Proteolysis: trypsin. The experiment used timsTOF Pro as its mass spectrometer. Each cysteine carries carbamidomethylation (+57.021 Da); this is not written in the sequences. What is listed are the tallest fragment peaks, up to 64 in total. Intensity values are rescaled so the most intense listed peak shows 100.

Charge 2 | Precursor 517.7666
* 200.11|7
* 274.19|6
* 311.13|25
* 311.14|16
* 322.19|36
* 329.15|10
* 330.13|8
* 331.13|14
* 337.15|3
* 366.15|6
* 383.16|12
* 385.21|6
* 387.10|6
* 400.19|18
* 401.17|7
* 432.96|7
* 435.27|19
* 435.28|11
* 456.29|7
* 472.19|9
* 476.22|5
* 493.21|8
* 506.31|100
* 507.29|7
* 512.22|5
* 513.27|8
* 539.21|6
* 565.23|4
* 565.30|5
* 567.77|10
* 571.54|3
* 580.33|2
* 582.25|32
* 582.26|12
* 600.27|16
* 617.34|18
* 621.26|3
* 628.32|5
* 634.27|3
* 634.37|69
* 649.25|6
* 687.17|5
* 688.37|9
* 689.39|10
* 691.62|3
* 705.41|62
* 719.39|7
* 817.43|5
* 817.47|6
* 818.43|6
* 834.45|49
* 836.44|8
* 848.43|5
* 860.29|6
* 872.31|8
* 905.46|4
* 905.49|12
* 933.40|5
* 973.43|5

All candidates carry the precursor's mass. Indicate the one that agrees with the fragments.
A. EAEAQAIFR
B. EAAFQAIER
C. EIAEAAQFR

A. Compare the matched b and y ions: 10 for A, 2 for B and 2 for C.

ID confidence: almost certain, 99%
Annotated peaks: y2+ at 322.19 | internal-EAQ at 329.15 | b3+ at 330.13 | b4-H2O+ at 383.16 | b4+ at 401.17 | y3+ at 435.27 | y4+ at 506.31 | b6-H2O+ at 582.25 | b6+ at 600.27 | y5-NH3+ at 617.34 | y5+ at 634.37 | y6-NH3+ at 688.37 | y6+ at 705.41 | y7-NH3+ at 817.43 | y7+ at 834.45 | y8+ at 905.49